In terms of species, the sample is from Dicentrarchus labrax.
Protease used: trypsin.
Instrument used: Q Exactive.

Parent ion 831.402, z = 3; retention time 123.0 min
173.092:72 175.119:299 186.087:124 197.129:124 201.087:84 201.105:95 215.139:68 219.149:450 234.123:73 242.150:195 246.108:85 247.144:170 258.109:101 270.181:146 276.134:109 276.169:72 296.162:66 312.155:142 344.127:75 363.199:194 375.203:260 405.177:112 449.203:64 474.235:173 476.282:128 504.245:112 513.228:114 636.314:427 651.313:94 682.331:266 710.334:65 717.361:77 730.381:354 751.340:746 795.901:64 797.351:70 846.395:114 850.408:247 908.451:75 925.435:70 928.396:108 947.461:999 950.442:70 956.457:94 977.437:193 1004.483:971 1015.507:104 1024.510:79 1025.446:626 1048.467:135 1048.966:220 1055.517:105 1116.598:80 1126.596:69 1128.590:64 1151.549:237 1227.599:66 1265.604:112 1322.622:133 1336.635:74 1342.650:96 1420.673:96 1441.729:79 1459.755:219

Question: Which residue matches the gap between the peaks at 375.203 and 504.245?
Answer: Delta = 129.042; match: glutamate (E) (residue mass 129.043).

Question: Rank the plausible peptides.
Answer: VFQEFKEFTANFGPVDC[Carbamidomethyl]LSTR (confidence 0.99)

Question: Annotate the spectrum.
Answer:
ion	m/z
internal TA	173.092
y1	175.119
internal AN	186.087
internal PV	197.129
a2	219.149
b2	247.144
internal QE	258.109
internal FQ	276.134
y2	276.169
internal PVD	312.155
y3	363.199
b3	375.203
internal FQE	405.177
internal EFTA	449.203
y8²⁺	474.235
y4	476.282
b4	504.245
y5	636.314
b5	651.313
y13-H2O²⁺	710.334
y6	751.340
y7	850.408
b7	908.451
y8	947.461
y9	1004.483
b8	1055.517
y10	1151.549
b10	1227.599
y11	1265.604
y12	1336.635

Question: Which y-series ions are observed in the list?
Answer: y1, y2, y3, y4, y5, y6, y7, y8, y9, y10, y11 and y12.

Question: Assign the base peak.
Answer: The m/z 947.461 peak is y8, meaning the last 8 residues (PVDCLSTR), charge 1+.